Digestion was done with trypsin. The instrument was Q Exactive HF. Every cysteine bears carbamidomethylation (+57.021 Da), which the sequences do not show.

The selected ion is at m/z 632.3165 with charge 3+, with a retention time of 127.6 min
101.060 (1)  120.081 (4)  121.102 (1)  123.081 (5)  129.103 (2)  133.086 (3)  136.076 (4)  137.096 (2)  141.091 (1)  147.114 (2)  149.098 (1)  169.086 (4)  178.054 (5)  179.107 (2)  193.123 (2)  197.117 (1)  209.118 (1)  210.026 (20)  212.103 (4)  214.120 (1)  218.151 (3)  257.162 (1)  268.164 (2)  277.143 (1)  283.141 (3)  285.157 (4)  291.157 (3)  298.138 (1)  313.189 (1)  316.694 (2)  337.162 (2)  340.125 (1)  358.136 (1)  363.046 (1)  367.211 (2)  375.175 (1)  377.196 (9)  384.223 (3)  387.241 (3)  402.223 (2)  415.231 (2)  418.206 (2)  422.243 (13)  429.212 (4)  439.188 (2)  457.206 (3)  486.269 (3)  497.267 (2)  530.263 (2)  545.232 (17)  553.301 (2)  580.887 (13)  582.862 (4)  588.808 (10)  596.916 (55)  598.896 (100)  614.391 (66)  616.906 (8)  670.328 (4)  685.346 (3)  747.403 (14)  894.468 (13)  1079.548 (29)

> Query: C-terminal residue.
The residue is lysine (K).

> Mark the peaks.
imm(F) = 120.08; y1-H2O = 129.10; imm(Y) = 136.08; y1 = 147.11; PGG internal = 212.10; GGV internal = 214.12; y2 = 218.15; y5++ = 268.16; PGGA internal = 283.14; AGGV internal = 285.16; GGVV internal = 313.19; y6++ = 316.69; b5-H2O = 340.13; b5 = 358.14; y4 = 422.24; a6 = 429.21; b6-H2O = 439.19; b6 = 457.21; PLGFA internal = 486.27; PGGAFD internal = 545.23; y12++ = 588.81; y13++ = 670.33; y7 = 747.40; y8 = 894.47; y11 = 1079.55

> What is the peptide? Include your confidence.
GDAGGVVYPGGAFDPLGFAK (high)

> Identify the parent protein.
Chlorophyll a-b binding protein, chloroplastic (Lhca1, Q05093), residues 146 to 165; the same sequence is also encoded elsewhere (other genes: 1).